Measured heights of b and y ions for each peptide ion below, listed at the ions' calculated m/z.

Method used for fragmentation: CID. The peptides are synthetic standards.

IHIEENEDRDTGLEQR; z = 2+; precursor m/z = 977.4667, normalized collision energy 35
303.178 13 y2
364.234 8 b3
432.220 2 y3
487.754 2 y8²⁺
493.277 5 b4
545.304 3 y4
602.326 7 y5
622.320 6 b5
666.811 8 y11²⁺
703.373 100 y6
705.318 2 b12²⁺
731.332 9 y12²⁺
736.362 6 b6
795.853 2 y13²⁺
818.400 37 y7
826.382 2 b14²⁺
852.395 4 y14²⁺
865.405 10 b7
890.411 3 b15²⁺
920.925 3 y15²⁺
980.432 2 b8
1089.528 8 y9
1136.533 7 b9
1218.571 1 y10
1251.560 83 b10
1332.614 5 y11
1352.608 3 b11
1409.629 1 b12
1461.656 2 y12
1522.713 5 b13
1651.756 32 b14
1779.814 6 b15

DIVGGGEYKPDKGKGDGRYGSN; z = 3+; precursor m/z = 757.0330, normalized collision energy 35
229.118 3 b2
328.187 2 b3
505.736 4 y10²⁺
569.784 35 y11²⁺
628.294 2 b7
630.317 2 b12²⁺
653.300 15 y6
658.828 3 b13²⁺
675.823 32 y13²⁺
722.875 11 b14²⁺
739.871 10 y14²⁺
768.327 2 y7
791.357 2 b8
808.899 10 b16²⁺
821.403 14 y15²⁺
825.349 16 y8
837.410 2 b17²⁺
885.924 4 y16²⁺
914.435 13 y17²⁺
915.461 3 b18²⁺
942.945 20 y18²⁺
953.444 5 y9
971.456 100 y19²⁺
1010.465 4 y10
1020.990 48 y20²⁺
1131.532 12 b11
1138.560 4 y11
1259.627 2 b12
1350.640 2 y13

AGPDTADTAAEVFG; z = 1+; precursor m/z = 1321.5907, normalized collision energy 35
442.193 2 b5
513.230 2 b6
593.293 1 y6
628.257 19 b7
694.341 6 y7
729.305 14 b8
800.342 11 b9
809.368 2 y8
871.379 15 b10
981.452 11 y10
1000.422 33 b11
1099.490 100 b12
1193.532 29 y12
1246.559 56 b13
1250.554 1 y13

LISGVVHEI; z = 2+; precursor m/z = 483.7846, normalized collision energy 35
227.175 29 b2
314.207 4 b3
353.716 1 b7²⁺
371.229 4 b4
398.203 4 y3
418.237 4 b8²⁺
427.243 2 y8²⁺
470.297 7 b5
497.272 12 y4
569.366 2 b6
596.340 2 y5
653.362 7 y6
706.425 1 b7
740.394 100 y7
835.467 2 b8
853.478 1 y8

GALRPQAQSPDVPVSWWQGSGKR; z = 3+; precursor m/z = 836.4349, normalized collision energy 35
252.648 1 y5²⁺
312.185 2 b6²⁺
360.235 3 y3
398.251 7 b4
409.717 3 y7²⁺
411.733 3 b8²⁺
447.267 3 y4
455.249 10 b9²⁺
495.304 3 b5
502.757 3 y8²⁺
503.775 2 b10²⁺
504.289 22 y5
546.273 20 y9²⁺
561.289 11 b11²⁺
595.807 5 y10²⁺
610.823 24 b12²⁺
623.362 8 b6
632.347 24 y6
644.333 100 y11²⁺
659.349 15 b13²⁺
694.399 87 b7
708.883 15 b14²⁺
751.381 2 y13²⁺
752.399 7 b15²⁺
799.907 16 y14²⁺
818.427 82 y7
822.458 30 b8
843.423 2 y15²⁺
845.439 2 b16²⁺
907.453 2 y16²⁺
909.490 39 b9
938.479 11 b17²⁺
942.971 2 y17²⁺
1004.506 26 y8
1006.543 8 b10
1031.019 3 b19²⁺
1055.527 10 y19²⁺
1074.535 8 b20²⁺
1091.538 41 y9
1121.570 49 b11
1133.577 2 y20²⁺
1167.093 7 b22²⁺
1190.607 12 y10
1220.638 72 b12
1287.659 67 y11
1416.759 10 b14
1503.791 4 b15
1598.807 3 y14

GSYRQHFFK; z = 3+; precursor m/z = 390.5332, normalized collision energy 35
145.061 9 b2
147.113 10 y1
221.128 2 y3²⁺
232.616 3 b4²⁺
289.658 17 y4²⁺
294.181 14 y2
296.646 2 b5²⁺
353.687 1 y5²⁺
365.175 44 b6²⁺
431.738 23 y6²⁺
438.709 63 b7²⁺
441.250 49 y3
464.225 5 b4
512.243 57 b8²⁺
513.269 100 y7²⁺
556.785 11 y8²⁺
578.309 9 y4
592.284 9 b5
706.367 1 y5
729.343 9 b6

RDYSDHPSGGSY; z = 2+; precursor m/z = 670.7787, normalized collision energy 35
272.135 3 b2
387.662 5 b6²⁺
435.199 1 b3
436.188 2 b7²⁺
470.188 8 y5
479.704 10 b8²⁺
508.215 6 b9²⁺
522.231 2 b4
536.726 17 b10²⁺
567.241 65 y6
580.242 14 b11²⁺
637.258 28 b5
704.300 6 y7
774.317 100 b6
871.369 1 b7
958.401 1 b8
1069.422 4 y10

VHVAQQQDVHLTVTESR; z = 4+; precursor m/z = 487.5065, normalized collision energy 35
175.119 3 y1
237.135 6 b2
246.624 15 y4²⁺
262.151 15 y2
268.153 20 b5²⁺
296.158 5 y5²⁺
332.182 32 b6²⁺
336.203 7 b3
381.528 1 b10³⁺
386.203 1 y10³⁺
391.194 17 y3
396.212 39 b7²⁺
403.224 2 y7²⁺
407.240 9 b4
419.223 1 b11³⁺
428.890 8 y11³⁺
452.905 12 b12³⁺
453.725 17 b8²⁺
471.754 20 y8²⁺
492.241 9 y4
503.259 3 b9²⁺
514.262 9 y13³⁺
519.611 17 b14³⁺
521.288 26 y9²⁺
535.299 20 b5
537.941 6 y14³⁺
570.964 5 y15³⁺
571.789 2 b10²⁺
578.801 100 y10²⁺
591.310 8 y5
616.650 3 y16³⁺
628.331 3 b11²⁺
642.831 51 y11²⁺
663.357 6 b6
678.855 27 b12²⁺
692.357 2 y6
706.860 22 y12²⁺
728.389 24 b13²⁺
770.889 2 y13²⁺
778.913 1 b14²⁺
806.408 1 y14²⁺

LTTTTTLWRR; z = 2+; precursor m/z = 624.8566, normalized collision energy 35
175.119 5 y1
215.139 14 b2
316.187 5 b3
331.220 10 y2
366.219 10 y5²⁺
416.743 5 y6²⁺
417.234 10 b4
467.267 24 y7²⁺
517.299 57 y3
518.282 29 b5
537.801 29 b9²⁺
568.315 52 y9²⁺
630.383 10 y4
731.431 19 y5
732.414 10 b7
832.479 10 y6
933.526 10 y7
1034.574 10 y8
1074.594 100 b9